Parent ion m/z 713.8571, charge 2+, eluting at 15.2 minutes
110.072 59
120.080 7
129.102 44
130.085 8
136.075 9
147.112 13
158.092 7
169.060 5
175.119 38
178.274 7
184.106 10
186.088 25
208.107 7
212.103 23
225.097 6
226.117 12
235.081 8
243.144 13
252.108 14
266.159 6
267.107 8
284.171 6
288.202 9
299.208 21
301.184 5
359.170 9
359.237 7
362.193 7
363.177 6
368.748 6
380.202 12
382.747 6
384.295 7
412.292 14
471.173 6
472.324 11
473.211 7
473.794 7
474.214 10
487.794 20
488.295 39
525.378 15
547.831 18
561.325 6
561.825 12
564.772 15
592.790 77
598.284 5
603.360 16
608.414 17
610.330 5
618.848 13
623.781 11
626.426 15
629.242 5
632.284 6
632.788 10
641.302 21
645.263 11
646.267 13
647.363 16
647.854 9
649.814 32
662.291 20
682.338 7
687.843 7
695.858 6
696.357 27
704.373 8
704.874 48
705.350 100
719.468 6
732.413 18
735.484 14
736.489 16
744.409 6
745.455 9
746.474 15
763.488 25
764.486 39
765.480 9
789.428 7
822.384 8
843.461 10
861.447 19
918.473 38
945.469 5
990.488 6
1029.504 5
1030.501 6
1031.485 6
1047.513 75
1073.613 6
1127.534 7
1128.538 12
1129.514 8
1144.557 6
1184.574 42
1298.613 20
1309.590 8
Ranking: {"KNHEEE[Carbamidomethyl]MLALR": "30%", "KNHEE[Carbamidomethyl]EMLALR": "30%", "KNHE[Carbamidomethyl]EEMLALR": "15%"}
The site of the modification is ambiguous.
Neutral mass: 1425.700 Da
Ions assigned (top candidate): 705.350 prec-NH3²⁺, 592.790 y9²⁺, 1047.513 y8, 110.072 imm. H, 1184.574 y9, 175.119 y1, 918.473 y7, 649.814 y10²⁺, 641.302 y10-NH3²⁺, 1298.613 y10, 603.360 y5, 243.144 b2, 380.202 b3, 226.117 b2-NH3, 472.324 y4, 288.202 y2, 362.193 b3-H2O, 789.428 y6, 359.237 y3, 158.092 y1-NH3, 363.177 b3-NH3, 1030.501 y8-NH3, 1029.504 y8-H2O

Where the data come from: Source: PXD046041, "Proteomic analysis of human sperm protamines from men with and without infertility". Sample: Homo sapiens. Sample details: material: sperm; extract: acid-extracted protamines, gel bands of protamine 1 and 2. The enzyme used for digestion was trypsin. Instrument = Orbitrap Fusion Lumos.